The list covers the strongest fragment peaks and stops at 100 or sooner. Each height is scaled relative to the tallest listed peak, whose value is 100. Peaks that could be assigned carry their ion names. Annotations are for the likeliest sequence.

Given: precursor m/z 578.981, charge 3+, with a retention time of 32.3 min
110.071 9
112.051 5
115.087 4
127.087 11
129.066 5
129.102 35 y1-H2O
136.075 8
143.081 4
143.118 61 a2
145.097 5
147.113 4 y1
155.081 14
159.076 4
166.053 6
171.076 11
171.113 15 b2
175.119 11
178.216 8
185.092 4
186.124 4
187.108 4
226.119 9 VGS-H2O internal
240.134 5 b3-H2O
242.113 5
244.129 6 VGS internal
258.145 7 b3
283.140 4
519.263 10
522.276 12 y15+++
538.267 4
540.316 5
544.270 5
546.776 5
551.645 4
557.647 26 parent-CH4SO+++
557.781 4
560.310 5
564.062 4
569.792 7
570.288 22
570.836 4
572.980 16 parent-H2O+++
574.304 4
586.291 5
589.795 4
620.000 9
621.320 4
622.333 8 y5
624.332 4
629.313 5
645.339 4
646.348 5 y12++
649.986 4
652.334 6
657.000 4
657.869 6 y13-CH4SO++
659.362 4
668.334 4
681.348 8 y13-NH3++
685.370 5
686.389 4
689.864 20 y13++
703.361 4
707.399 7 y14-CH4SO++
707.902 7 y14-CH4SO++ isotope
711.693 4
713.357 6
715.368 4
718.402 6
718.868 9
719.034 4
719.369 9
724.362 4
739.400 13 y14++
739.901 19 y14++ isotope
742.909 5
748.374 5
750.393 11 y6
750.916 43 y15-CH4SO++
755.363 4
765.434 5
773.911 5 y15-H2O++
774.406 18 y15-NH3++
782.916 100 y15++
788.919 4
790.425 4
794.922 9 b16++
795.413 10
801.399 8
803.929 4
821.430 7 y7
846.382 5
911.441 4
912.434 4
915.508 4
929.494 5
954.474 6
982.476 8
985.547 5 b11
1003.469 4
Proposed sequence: GLSVSRVGSAAQTRAM[Oxidation]K - 0.99
Mods: oxidation on M16 | Backbone bonds with an ion: 8 of 16 | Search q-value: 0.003 | Source protein: ATP synthase F(1) complex subunit alpha, mitochondrial (ATP5F1A, P25705) | Location: 411-427 | Neutral mass: 1733.921 Da | Order taken from the database: G1-L2, R6-A10, T13-M16

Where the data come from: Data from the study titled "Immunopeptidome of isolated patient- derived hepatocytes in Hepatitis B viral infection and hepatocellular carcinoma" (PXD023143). The analysed material came from Homo sapiens. No protease step here; the peptides were measured undigested. Run on Orbitrap Fusion Lumos, fragmented with HCD.